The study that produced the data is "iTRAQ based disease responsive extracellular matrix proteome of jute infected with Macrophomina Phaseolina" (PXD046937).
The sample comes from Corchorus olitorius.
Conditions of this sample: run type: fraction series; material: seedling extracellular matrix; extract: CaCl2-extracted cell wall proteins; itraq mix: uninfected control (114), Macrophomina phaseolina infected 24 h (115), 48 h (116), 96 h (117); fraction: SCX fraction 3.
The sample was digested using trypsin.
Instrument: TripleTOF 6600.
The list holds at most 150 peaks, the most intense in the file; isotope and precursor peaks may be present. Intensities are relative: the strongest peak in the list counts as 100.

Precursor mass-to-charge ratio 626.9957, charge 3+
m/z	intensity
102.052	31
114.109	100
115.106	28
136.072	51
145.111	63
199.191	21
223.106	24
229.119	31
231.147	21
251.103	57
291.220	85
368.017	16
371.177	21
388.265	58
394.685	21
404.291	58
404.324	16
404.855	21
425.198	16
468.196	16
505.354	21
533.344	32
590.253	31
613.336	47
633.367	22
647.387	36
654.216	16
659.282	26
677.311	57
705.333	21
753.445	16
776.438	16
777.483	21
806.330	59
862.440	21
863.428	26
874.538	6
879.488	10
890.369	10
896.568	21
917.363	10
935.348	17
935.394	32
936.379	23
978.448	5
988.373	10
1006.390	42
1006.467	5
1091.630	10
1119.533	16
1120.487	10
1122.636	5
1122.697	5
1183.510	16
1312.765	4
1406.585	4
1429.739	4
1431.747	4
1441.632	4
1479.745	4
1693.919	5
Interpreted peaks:
291.220 → y1
404.291 → y2
533.344 → y3
647.387 → y4
590.253 → b5
806.330 → b7
1006.390 → b9
659.282 → b6-H2O
917.363 → b8-H2O
145.111 → whole tag
114.109 → tag reporter
115.106 → tag reporter
Peptide candidates:
1. [iTRAQ4plex]-DASDGSEEALLNELK[iTRAQ4plex] - 99%
Theoretical neutral mass: 1877.9462 Da
Matched intensity: 38%
Source protein: Glutathione S-transferase/chloride channel, C-terminal (COLO4_10917, A0A1R3K6F1)
Location: 114-128
Observed mass: 1877.965 Da
Residues whose order the peaks leave open: D1-G5, S6-E7, E8-A9